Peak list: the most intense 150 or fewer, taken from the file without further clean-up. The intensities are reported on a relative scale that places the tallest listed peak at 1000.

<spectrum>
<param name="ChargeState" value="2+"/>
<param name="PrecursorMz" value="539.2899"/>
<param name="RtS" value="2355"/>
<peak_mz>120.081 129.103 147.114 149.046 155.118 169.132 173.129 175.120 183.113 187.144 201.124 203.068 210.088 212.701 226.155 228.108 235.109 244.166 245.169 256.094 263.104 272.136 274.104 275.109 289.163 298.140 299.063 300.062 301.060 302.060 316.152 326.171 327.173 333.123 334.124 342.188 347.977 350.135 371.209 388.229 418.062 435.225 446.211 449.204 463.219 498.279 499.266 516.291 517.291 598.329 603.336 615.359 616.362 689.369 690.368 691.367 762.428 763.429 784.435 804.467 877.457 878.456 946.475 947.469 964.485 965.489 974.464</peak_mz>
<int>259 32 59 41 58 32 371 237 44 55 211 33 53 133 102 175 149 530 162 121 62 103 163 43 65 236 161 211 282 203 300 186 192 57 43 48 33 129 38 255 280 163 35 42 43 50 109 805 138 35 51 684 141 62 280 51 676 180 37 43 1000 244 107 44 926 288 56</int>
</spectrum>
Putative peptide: LSDFVQVNR
Conf.: confident, 99%
Modifications: none
Calculated monoisotopic mass: 1076.5615 Da
Bonds covered: 8 of 8
Protein match: DNA gyrase subunit A (gyrA, Q57D40)
Taxon: Brucella abortus
Observed mass: 1076.565 Da
Marked peaks:
175.120  y1+ +R
289.163  y2+ +N
388.229  y3+ +V
516.291  y4+ +Q
615.359  y5+ +V
762.428  y6+ +F
877.457  y7+ +D
964.485  y8+ +S
201.124  b2+ +LS
316.152  b3+ +D
463.219  b4+ +F
272.136  y2-NH3+
371.209  y3-NH3+
498.279  y4-H2O+
499.266  y4-NH3+
598.329  y5-NH3+
946.475  y8-H2O+
183.113  b2-H2O+
298.140  b3-H2O+
173.129  a2+
435.225  a4+
203.068  int(SD)
235.109  int(DF-CO)
263.104  int(DF)
350.135  int(SDF)
449.204  int(SDFV)
120.081  F immonium
517.291  y4+ M+1
616.362  y5+ M+1
763.429  y6+ M+1
878.456  y7+ M+1
965.489  y8+ M+1

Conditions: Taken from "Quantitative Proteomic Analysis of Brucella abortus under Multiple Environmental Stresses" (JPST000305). Species of origin: Brucella abortus. Sample details: strain: 104-M; material: cells. Enzyme used for proteolysis: trypsin. Data were collected on Q Exactive.